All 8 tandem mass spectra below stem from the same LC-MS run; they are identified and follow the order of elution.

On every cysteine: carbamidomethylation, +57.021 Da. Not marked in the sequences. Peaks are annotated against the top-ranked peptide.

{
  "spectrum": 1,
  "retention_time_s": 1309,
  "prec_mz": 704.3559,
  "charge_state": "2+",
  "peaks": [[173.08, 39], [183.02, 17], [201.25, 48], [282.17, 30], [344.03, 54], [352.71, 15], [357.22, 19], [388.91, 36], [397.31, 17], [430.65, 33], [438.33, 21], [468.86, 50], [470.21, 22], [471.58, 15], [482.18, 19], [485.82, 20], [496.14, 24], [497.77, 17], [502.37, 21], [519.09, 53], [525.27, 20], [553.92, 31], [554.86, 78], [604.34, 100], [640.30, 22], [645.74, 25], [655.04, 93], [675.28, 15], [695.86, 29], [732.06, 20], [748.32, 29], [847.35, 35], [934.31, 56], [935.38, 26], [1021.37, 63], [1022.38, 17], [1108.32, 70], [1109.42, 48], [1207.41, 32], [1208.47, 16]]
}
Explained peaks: a2+ = 173.08, b2-H2O+ = 183.02, b2+ = 201.25, b3-H2O+ = 282.17, y4+ = 519.09, y10++ = 554.86, y11++ = 604.34, y12-H2O++ = 645.74, y12++ = 655.04, y6+ = 748.32, y7+ = 847.35, y8+ = 934.31, y8+ iso1 = 935.38, y9+ = 1021.37, y9+ iso1 = 1022.38, y10+ = 1108.32, y10+ iso1 = 1109.42, y11+ = 1207.41, y11+ iso1 = 1208.47
Proposed peptide: VTVSSSVNDSREK (0.99)
Mass error: -2.1 ppm; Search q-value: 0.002

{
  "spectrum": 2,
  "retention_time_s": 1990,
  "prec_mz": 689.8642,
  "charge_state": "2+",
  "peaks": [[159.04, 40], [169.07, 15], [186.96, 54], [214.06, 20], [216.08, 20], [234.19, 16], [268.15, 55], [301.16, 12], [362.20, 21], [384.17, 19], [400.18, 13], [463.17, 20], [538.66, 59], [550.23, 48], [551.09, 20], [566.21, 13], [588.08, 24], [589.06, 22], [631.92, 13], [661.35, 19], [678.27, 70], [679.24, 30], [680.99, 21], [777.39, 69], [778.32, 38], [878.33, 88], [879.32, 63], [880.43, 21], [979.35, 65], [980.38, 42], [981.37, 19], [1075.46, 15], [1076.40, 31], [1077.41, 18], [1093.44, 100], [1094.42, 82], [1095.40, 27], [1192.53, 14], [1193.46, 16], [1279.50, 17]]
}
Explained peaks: a2+ = 159.04, b2-H2O+ = 169.07, b2+ = 186.96, y2-H2O+ = 216.08, y2+ = 234.19, b3-H2O+ = 268.15, y4+ = 362.20, b4+ = 400.18, y5+ = 463.17, y6+ = 550.23, y6+ iso1 = 551.09, y7-NH3+ = 661.35, y7+ = 678.27, y7+ iso1 = 679.24, parent-H2O++ = 680.99, y8+ = 777.39, y8+ iso1 = 778.32, y9+ = 878.33, y9+ iso1 = 879.32, y10+ = 979.35, y10+ iso1 = 980.38, y11-H2O+ = 1075.46, y11+ = 1093.44, y11+ iso1 = 1094.42, y12+ = 1192.53, y13+ = 1279.50
Proposed peptide: VSVNTTVQSTGASK (0.99)
Mass error: +2.8 ppm; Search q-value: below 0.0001

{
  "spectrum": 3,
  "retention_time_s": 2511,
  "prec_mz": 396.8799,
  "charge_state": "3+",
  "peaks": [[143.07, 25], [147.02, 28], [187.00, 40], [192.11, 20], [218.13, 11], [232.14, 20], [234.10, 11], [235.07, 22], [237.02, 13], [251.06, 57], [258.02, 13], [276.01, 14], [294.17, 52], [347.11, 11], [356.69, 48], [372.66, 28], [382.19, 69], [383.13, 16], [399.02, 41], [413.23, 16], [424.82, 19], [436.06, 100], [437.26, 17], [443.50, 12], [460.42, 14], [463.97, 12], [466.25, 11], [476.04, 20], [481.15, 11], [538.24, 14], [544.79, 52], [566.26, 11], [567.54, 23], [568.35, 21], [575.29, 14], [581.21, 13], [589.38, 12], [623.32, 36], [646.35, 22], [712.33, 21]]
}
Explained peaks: y1+ = 147.02, a2+ = 235.07, y2+ or y7+++ = 276.01, y6++ = 356.69, y7++ = 413.23, y4+ = 460.42, y8++ = 463.97, y5+ = 575.29, y6+ = 712.33
Proposed peptide: VYTLHDAIEK (0.99)
Mass error: -0.6 ppm; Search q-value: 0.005

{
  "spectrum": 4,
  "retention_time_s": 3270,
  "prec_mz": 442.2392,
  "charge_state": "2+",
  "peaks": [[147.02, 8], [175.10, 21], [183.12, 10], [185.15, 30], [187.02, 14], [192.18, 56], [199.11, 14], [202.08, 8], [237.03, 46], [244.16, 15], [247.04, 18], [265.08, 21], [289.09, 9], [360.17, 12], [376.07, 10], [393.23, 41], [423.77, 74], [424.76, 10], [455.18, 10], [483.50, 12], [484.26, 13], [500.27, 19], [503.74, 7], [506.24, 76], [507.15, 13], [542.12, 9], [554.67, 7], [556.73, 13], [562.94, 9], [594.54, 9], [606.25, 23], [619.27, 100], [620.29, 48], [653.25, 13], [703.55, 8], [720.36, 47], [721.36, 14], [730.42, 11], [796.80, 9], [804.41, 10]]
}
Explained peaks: y1+ = 175.10, a2+ = 237.03, b2-H2O+ = 247.04, b2+ = 265.08, y2-NH3+ = 289.09, b3-H2O+ = 360.17, y3+ = 393.23, y4+ = 506.24, y4+ iso1 = 507.15, y5+ = 619.27, y5+ iso1 = 620.29, y6+ = 720.36, y6+ iso1 = 721.36
Proposed peptide: YTIISMR (0.99)
Mass error: +0.6 ppm; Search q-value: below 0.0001

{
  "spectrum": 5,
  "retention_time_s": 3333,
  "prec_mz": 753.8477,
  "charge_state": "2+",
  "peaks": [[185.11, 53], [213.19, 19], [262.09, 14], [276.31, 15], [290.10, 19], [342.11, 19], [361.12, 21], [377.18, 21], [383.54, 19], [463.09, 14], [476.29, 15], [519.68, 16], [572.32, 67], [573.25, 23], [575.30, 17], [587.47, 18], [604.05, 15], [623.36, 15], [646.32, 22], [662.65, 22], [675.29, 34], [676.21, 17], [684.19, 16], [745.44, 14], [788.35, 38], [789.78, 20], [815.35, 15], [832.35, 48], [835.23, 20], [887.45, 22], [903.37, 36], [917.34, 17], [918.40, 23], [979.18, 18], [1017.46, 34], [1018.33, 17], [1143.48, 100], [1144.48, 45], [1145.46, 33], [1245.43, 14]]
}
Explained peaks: b2+ = 262.09, y2+ = 276.31, b3+ = 377.18, y12++ = 623.36, y6+ = 646.32, b6+ = 675.29, b6+ iso1 = 676.21, y8-NH3+ = 815.35, y8+ = 832.35, y9+ = 903.37, y10+ = 1017.46, y10+ iso1 = 1018.33, y12+ = 1245.43
Proposed peptide: M(+15.99)NDLNAADVEAATR (0.99)
Mass error: +1.9 ppm; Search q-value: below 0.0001

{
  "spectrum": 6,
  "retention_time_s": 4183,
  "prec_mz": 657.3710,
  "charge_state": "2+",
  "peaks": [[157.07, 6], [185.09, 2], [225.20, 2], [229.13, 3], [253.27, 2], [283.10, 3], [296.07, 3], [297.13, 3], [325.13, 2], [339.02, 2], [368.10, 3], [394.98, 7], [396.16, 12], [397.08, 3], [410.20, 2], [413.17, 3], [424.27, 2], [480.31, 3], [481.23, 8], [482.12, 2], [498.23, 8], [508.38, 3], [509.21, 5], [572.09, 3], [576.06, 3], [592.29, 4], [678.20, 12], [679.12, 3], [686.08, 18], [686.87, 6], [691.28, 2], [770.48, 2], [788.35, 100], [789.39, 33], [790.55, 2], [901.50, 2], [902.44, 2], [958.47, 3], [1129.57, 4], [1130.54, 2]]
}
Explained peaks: b2+ = 185.09, y2-NH3+ = 229.13, b5-NH3+ = 396.16, b5-NH3+ iso1 = 397.08, b5+ = 413.17, a6+ = 498.23, b6-H2O+ = 508.38, b6-NH3+ = 509.21, y6+ = 592.29, y7+ = 691.28, y8+ = 788.35, y8+ iso1 = 789.39, y9+ = 901.50, y10+ = 958.47, y12+ = 1129.57, y12+ iso1 = 1130.54
Proposed peptide: ALGNGIPVGAFAAR (0.90)
Mass error: +1.7 ppm; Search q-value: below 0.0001

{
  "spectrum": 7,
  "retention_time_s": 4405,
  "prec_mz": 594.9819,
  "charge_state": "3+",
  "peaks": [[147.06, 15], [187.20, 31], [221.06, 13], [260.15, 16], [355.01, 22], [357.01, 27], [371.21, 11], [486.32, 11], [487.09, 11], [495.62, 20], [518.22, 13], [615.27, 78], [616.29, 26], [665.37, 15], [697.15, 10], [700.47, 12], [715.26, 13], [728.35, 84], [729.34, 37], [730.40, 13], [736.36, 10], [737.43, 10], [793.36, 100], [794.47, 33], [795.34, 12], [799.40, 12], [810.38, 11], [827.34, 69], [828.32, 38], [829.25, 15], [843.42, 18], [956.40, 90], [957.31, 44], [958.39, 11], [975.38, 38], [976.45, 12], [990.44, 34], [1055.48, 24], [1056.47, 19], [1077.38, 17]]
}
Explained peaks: y1+ = 147.06, y2+ = 260.15, y3-H2O+ = 371.21, b5+ = 486.32, b9++ = 495.62, y4+ = 518.22, b6+ = 615.27, b6+ iso1 = 616.29, y5+ = 665.37, b7+ = 728.35, b7+ iso1 = 729.34, y6+ = 736.36, y7+ = 793.36, y7+ iso1 = 794.47, y14++ = 799.40, b8+ = 827.34, b8+ iso1 = 828.32, y8+ = 956.40, y8+ iso1 = 957.31, b9+ = 990.44, y9+ = 1055.48, y9+ iso1 = 1056.47
Proposed peptide: KGTAQEIVYGAFEEIK (0.99)
Mass error: +2.2 ppm; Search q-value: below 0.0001

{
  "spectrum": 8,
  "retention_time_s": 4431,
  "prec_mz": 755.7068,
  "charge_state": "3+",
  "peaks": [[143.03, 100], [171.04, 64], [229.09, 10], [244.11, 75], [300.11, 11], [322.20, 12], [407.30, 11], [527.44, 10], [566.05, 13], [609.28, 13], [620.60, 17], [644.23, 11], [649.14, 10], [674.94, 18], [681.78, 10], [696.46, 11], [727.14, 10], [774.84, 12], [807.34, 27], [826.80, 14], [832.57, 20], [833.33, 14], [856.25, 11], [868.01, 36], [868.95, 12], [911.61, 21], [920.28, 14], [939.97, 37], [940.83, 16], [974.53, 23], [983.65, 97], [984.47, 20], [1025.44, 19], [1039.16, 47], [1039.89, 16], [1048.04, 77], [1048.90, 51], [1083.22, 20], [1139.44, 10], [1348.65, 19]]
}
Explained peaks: a2+ = 143.03, b2+ = 171.04, y2+ = 244.11, b3+ = 300.11, y3+ = 407.30, y5+ = 649.14, y11++ = 674.94, y13++ = 774.84, y7+ = 807.34, y14++ = 832.57, y15++ = 868.01, y16++ = 911.61, y17++ = 939.97, y18-H2O++ = 974.53, y18++ = 983.65, y19-H2O++ = 1039.16, y19++ = 1048.04, y11+ = 1348.65
Proposed peptide: AVESGSADSLHQYLSAELYPK (0.99)
Mass error: +1.1 ppm; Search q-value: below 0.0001

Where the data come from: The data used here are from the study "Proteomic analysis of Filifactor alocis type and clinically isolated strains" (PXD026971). Species: Filifactor alocis. The sample: material: cells; medium: fastidious anaerobe agar; time: 3 days; extract: tryptic digest (PreOmics iST). Proteins were digested with trypsin. Instrument: Orbitrap Fusion, HCD. Fragment masses are of low resolution, good to about 0.5 m/z.